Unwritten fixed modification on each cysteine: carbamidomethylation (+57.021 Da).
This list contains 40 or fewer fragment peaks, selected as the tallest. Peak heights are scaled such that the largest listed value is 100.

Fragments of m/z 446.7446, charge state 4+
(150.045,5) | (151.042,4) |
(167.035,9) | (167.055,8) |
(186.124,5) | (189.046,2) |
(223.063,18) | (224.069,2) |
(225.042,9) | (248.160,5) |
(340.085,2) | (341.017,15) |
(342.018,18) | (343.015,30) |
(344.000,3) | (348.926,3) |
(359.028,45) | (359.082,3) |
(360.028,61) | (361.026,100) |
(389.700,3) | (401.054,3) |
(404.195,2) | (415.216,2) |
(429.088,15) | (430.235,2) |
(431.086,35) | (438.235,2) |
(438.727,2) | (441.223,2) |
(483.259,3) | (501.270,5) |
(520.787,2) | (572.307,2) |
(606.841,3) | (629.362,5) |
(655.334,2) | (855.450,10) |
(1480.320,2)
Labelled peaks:
m/z 248.16: y2
m/z 629.36: y6
m/z 855.45: y8
m/z 520.79: y10(2+)
m/z 606.84: y12(2+)
m/z 430.24: b4
m/z 501.27: b5
m/z 572.31: b6
m/z 483.26: b5-H2O
m/z 655.33: b7-H2O
Candidate: KTEAAATAGKPEPNAVTK
Probability correct: 90%
Alternatives: none in contention
Modified residues: none | Calculated monoisotopic mass: 1782.9476 Da | Matched intensity: 9% | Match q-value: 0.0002 | Observed mass: 1782.949 Da

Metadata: The biological material was derived from Cricetulus griseus. Sample details: strain: CHO-K1 (monoclonal antibody producing); material: cells; medium: SFM-II; treatment: 37 °C (no shift). Enzyme used for proteolysis: trypsin. Tandem mass spectra were obtained on Orbitrap Eclipse by means of HCD fragmentation.